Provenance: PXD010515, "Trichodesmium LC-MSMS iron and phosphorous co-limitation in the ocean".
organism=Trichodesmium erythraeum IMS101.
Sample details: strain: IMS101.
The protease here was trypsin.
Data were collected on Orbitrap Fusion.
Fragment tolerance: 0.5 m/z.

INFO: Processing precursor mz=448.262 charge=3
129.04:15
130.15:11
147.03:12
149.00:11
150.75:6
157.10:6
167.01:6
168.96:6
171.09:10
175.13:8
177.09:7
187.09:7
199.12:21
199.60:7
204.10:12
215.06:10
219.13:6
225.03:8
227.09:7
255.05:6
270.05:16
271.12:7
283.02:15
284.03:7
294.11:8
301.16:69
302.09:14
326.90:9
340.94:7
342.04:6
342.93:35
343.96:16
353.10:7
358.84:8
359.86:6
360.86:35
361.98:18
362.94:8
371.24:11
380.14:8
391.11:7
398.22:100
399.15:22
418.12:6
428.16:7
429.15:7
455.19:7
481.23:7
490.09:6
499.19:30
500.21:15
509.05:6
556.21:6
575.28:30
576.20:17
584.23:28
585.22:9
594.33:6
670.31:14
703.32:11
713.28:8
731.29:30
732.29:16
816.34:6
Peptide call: KLEGVGFLTPPGK (prob. 0.99)
Modifications: none | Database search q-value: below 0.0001 | From protein: Substrate-binding region of ABC-type glycine betaine transport system (Tery_1458, Q115S6) | Residues: 107-119 | Protein's organism: Trichodesmium erythraeum | Order not fixed by the main ion series: K1-G4
Ions assigned: y1 at 147.03; y2 at 204.10; y3 at 301.16; y4 at 398.22; y4^2 at 199.60; y5 at 499.19; y8 at 816.34; b4 at 428.16; b4^2 at 215.06; b6 at 584.23; b7 at 731.29; y1-H2O at 129.04; y2-NH3 at 187.09; y5-H2O at 481.23; y6-H2O at 594.33; b3 or y7-H2O^2 at 371.24; y4+i at 399.15; b6+i at 585.22; b7+i at 732.29